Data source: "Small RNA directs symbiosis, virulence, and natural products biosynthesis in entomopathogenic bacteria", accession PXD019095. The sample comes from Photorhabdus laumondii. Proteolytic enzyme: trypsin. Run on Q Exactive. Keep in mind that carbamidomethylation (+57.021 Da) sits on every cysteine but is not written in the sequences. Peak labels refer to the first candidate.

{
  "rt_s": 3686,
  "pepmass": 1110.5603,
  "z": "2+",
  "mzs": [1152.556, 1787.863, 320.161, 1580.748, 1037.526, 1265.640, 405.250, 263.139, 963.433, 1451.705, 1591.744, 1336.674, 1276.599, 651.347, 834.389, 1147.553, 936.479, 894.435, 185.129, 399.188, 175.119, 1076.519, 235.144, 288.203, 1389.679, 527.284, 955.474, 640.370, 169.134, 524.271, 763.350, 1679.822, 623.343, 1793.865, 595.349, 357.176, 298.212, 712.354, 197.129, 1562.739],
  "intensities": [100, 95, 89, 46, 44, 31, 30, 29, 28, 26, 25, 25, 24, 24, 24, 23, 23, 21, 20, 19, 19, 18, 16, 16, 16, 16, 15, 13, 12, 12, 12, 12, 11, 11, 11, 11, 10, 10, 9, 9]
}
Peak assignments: 175.119 = y_1 +R, 763.350 = y_6, 834.389 = y_7 +A, 963.433 = y_8 +E, 1076.519 = y_9 +L, 1147.553 = y_10 +A, 1276.599 = y_11 +E, 1389.679 = y_12 +I, 1591.744 = y_14 +SD, 1787.863 = y_16 +PV, 894.435 = y_16++, 263.139 = b_2 +VY, 320.161 = b_3 +G, 235.144 = a_2, 169.134 = internal PV-CO, 185.129 = internal AL, 197.129 = internal PV, 399.188 = internal PVSD
Sequence: VYGIPVSDIEALEAQNTNMR 90%
Mods: none; Elemental formula: C95H154N26O33S; Monoisotopic mass: 2219.0892 Da; Precursor error: +7.6 ppm; Intensity explained: 50%; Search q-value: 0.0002; From protein: Probable protein kinase UbiB (ubiB, Q7MZ83); Protein positions: 245-264